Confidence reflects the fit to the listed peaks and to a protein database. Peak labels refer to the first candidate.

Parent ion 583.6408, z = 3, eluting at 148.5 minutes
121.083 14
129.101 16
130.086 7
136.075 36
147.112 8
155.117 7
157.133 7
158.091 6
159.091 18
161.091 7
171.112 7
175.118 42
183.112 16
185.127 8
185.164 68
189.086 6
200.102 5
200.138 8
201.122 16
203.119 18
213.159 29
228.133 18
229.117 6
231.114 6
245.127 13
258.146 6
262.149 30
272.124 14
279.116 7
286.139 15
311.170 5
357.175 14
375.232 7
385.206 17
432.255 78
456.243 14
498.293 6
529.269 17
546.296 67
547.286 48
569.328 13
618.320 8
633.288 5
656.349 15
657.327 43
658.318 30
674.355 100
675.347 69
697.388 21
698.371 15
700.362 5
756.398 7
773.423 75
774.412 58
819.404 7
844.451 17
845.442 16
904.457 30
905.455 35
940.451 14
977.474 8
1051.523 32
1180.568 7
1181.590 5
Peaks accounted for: 175.118 y_1 +R, 262.149 y_2 +S, 375.232 y_3 +L, 432.255 y_4 +G, 546.296 y_5 +N, 674.355 y_6 +Q, 773.423 y_7 +V, 904.457 y_8 +M, 1051.523 y_9 +F, 213.159 b_2 +IV, 385.206 b_4 +GD, 498.293 b_5 +L, 569.328 b_6 +A, 697.388 b_7 +Q, 844.451 b_8 +F, 158.091 y_1-NH3, 245.127 y_2-NH3, 529.269 y_5-NH3, 656.349 y_6-H2O, 657.327 y_6-NH3, 756.398 y_7-NH3, 185.164 a_2, 157.133 LA-CO internal, 171.112 GL internal, 183.112 LS-H2O internal, 185.127 LA internal, 200.102 AQ internal, 200.138 VQ-CO internal, 201.122 LS internal, 203.119 MV-CO internal, 228.133 VQ internal, 229.117 DL internal, 231.114 MV internal, 258.146 GLS internal, 272.124 VGD internal, 279.116 FM internal, 286.139 GDL internal, 357.175 GDLA internal, 905.455 y_8 isotope
Best hit: IVGDLAQFMVQNGLSR at M+1 (0.50); or IVGDLAQ(+0.98)FMVQNGLSR (0.35)
Observed mass: 1747.901 Da (M+1 peak)

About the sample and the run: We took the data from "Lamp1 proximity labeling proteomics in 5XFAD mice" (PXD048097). Sample source (organism): Mus musculus. The proteins underwent trypsin digestion. Spectra from Q Exactive, fragmentation method HCD.